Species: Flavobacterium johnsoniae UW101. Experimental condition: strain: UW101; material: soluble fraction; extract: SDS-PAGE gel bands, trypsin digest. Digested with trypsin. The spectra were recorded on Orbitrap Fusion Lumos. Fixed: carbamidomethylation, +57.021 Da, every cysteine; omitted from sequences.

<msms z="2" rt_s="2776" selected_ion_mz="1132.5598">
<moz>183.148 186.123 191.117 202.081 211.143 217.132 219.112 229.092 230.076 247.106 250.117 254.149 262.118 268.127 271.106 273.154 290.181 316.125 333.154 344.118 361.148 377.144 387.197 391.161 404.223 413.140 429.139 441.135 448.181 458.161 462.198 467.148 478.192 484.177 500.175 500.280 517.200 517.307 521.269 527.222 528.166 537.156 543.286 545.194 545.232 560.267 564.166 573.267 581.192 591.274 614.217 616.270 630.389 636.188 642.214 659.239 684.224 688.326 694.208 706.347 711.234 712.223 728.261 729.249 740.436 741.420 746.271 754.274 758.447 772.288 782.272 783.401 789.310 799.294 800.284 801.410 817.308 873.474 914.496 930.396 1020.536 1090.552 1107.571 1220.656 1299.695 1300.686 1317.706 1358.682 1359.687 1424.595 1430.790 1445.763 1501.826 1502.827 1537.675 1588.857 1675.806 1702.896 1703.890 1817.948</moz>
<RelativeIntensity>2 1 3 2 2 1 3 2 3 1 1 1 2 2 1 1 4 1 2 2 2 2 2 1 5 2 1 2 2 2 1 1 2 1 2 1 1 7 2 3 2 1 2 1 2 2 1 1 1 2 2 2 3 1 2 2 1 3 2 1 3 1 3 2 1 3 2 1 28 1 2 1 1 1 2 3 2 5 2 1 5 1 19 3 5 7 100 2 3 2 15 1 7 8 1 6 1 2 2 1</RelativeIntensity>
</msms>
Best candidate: AFNDNNSALPISFDQILNSR[Dimethyl] [good, 90%]
Elemental formula: C99H154N28O33
Error: -8.1 ppm
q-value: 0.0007
Protein's organism: Flavobacterium johnsoniae
Measured neutral mass: 2263.105 Da
Stretches of unproven order: A1-F2, S19-R20
Interpreted peaks: 1317.71 = y11 | 758.45 = y6 | 1107.57 = y9 | 1430.79 = y12 | 1502.83 = y13 iso1 | 1300.69 = y11-NH3 | 1501.83 = y13 | 517.31 = y4 | 1588.86 = y14 | 404.22 = y3 | 873.47 = y7 | 1020.54 = y8 | 1299.70 = y11-H2O | 290.18 = y2 | 191.12 = a2 | 230.08 = int(ND) | 688.33 = int(PISFDQ) | 630.39 = y5 | 741.42 = y6-NH3 | 1220.66 = y10 | 219.11 = b2 | 387.20 = y3-NH3 | 183.15 = int(LP-CO) | 344.12 = int(NDN) | 448.18 = b4 | 1703.89 = y15 iso1 | 560.27 = int(PISFD) | 746.27 = b7-NH3 | 211.14 = int(LP) | 229.09 = int(NN) | 377.14 = int(FND) | 659.24 = b6-NH3 | 817.31 = b8-NH3 | 478.19 = int(SFDQ) | 458.16 = int(NDNN) | 262.12 = int(FN) | 1702.90 = y15 | 202.08 = int(NS) | 333.15 = b3 | 1090.55 = y9-NH3 | 740.44 = y6-H2O | 316.13 = b3-NH3 | 273.15 = y2-NH3 | 545.19 = b5-NH3 | 930.40 = b9-NH3 | 186.12 = y1-NH3 | 500.28 = y4-NH3 | 391.16 = int(FDQ)